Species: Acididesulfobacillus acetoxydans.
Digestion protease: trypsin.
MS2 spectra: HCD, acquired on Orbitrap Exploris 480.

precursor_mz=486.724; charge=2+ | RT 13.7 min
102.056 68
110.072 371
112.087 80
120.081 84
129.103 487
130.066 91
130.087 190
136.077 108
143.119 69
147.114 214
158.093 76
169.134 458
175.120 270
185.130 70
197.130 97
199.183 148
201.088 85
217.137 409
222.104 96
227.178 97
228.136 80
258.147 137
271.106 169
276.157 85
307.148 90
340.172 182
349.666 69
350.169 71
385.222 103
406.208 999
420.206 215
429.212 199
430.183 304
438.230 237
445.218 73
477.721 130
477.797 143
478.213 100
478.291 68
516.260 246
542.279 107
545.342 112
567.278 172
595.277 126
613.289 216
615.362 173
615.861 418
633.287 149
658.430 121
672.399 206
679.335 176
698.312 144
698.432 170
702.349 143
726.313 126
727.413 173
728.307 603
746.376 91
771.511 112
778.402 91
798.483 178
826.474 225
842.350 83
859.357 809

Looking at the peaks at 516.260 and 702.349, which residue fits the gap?
Gap 186.089: tryptophan (W), residue mass 186.079.

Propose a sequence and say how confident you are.
LMDRWHD - 0.99

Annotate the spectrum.
* 110.07 = imm. H
* 112.09 = imm. R-NH3
* 217.14 = a2
* 271.11 = y2
* 307.15 = y4++
* 420.21 = b6++
* 430.18 = y6++
* 477.72 = precursor-H2O++
* 478.21 = precursor-NH3++
* 516.26 = b4
* 595.28 = y4-H2O
* 613.29 = y4
* 702.35 = b5
* 859.36 = y6

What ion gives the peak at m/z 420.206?
m/z 420.206 is identified as b6++, representing the first 6 residues (LMDRWH), charge 2+.

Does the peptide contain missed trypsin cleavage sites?
1, located after R4.

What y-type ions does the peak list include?
y2, y4 and y6.

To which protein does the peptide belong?
NAD kinase (nadK, A0A8S0X609), residues 288 to 294.